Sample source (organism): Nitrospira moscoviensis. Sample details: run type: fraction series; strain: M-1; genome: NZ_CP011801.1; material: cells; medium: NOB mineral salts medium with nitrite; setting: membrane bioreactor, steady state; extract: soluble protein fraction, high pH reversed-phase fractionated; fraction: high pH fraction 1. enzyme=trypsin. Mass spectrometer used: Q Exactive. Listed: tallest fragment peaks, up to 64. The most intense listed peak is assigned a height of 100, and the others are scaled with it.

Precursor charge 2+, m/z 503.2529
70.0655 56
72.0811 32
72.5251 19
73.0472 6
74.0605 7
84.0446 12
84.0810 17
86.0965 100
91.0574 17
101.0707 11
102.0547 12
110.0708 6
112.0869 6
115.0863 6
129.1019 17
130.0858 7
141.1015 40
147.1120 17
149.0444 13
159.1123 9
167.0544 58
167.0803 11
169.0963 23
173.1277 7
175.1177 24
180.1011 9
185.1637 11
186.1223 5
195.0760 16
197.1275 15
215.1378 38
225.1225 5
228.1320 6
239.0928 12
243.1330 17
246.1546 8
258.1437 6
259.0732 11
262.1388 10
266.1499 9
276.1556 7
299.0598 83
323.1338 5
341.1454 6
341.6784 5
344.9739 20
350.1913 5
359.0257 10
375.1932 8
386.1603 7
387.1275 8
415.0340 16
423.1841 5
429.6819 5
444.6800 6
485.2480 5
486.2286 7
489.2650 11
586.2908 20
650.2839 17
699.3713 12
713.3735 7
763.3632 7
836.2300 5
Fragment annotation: 86.10 = Imm-L/I, 215.14 = a2, 175.12 = y1, 586.29 = y5-CH4SO, 650.28 = y5, 243.13 = b2, 84.04 = Imm-E-H2O, 699.37 = y6-CH4SO, 102.05 = a1, 101.07 = Imm-Q, 246.15 = y2, 375.19 = y3, 763.36 = y6, 486.23 = y4-NH3, 112.09 = Imm-R-NH3, 225.12 = b2-H2O, 485.25 = b4-H2O
Shortlist:
- ELLM(ox)QEAR (prob. 0.99)
PTMs: oxidation on M4
Elemental formula: C41H72N12O15S
Theoretical neutral mass: 1004.4961 Da
Precursor mass error: -4.8 ppm
Share of listed intensity explained: 31%
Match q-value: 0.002
Species: Nitrospira moscoviensis
Precursor neutral mass: 1004.491 Da